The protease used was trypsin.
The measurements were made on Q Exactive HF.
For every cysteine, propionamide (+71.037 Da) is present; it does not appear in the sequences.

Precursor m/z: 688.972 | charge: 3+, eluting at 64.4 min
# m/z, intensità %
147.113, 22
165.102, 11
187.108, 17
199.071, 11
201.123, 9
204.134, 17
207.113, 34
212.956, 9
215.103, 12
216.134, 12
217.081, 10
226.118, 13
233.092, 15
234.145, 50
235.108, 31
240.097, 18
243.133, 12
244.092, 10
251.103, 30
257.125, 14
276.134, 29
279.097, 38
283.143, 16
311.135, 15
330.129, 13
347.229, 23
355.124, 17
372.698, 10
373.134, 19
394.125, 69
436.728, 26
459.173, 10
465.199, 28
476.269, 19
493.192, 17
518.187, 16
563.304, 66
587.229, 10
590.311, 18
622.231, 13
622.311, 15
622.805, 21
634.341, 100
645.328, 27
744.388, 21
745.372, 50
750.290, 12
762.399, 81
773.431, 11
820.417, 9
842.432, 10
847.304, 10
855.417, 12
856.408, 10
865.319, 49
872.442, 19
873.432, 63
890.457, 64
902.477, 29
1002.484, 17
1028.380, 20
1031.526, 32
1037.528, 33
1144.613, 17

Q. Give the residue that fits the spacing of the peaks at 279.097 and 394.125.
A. It works out to 115.028, which fits aspartate (D) (residue mass 115.027).

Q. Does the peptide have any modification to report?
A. Yep: deamidation on N8.

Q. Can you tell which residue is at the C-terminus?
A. K (lysine).

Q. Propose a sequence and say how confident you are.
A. YDDVEGAN(+0.98)YFQQASELSK (almost certain, 98%)

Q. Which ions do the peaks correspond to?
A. y1 at 147.113, int. DV-CO at 187.108, int. SE-H2O at 199.071, int. LS at 201.123, int. DV at 215.103, y2-H2O at 216.134, int. SE at 217.081, y2 at 234.145, int. EL at 243.133, int. GAN(+0.98) at 244.092, a2 at 251.103, int. QQ at 257.125, int. FQ at 276.134, b2 at 279.097, int. DDV at 330.129, y3 at 347.229, y7-H2O 2+ at 372.698, int. EGAN(+0.98) at 373.134, b3 at 394.125, y8-H2O 2+ at 436.728, int. DDVE at 459.173, a4 at 465.199, y4 at 476.269, b4 at 493.192, y5 at 563.304, b5 at 622.231, y6 at 634.341, y7-H2O at 744.388, y7-NH3 at 745.372, b7 at 750.290, y7 at 762.399, b8-H2O at 847.304, b8 at 865.319, y8-H2O at 872.442, y8-NH3 at 873.432, y8 at 890.457, b9 at 1028.380, y9 at 1037.528

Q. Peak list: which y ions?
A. y1, y2, y3, y4, y5, y6, y7, y8 and y9.

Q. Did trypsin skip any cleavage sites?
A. No missed cleavages.

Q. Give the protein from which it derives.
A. NADH-ubiquinone oxidoreductase 75 kDa subunit, mitochondrial (NDUFS1, P15690), residues 656 to 673.

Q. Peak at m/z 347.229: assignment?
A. The signal at m/z 347.229 is annotated y3: the last 3 residues (LSK), charge 1+.